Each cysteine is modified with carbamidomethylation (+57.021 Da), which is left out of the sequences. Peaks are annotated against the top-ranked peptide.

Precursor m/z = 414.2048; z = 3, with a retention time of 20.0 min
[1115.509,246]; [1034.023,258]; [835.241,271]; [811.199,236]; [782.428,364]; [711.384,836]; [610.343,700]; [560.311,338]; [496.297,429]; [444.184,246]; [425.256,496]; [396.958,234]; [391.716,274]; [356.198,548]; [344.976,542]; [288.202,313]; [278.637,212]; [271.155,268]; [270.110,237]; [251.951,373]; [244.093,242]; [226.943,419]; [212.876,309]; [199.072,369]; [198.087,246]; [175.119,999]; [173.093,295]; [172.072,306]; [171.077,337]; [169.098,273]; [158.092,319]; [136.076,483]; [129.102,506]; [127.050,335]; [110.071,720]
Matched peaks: 175.12 [y1], 711.38 [y6], 110.07 [imm. H], 610.34 [y5], 356.20 [y6++], 425.26 [y3], 496.30 [y4], 782.43 [y7], 158.09 [y1-NH3], 288.20 [y2], 172.07 [b2], 173.09 [int TA], 391.72 [y7++], 244.09 [int GAD]
Proposed sequence: NGADTATNAHLR [very high]
Modifications: none
Formula: C49H81N19O19
Calculated mass: 1239.5956 Da
Share of listed intensity explained: 50%
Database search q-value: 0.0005
Neutral mass: 1239.593 Da
Order not fixed by the main ion series: N1-G2, A3-T5

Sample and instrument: Peptides were generated by digestion with trypsin.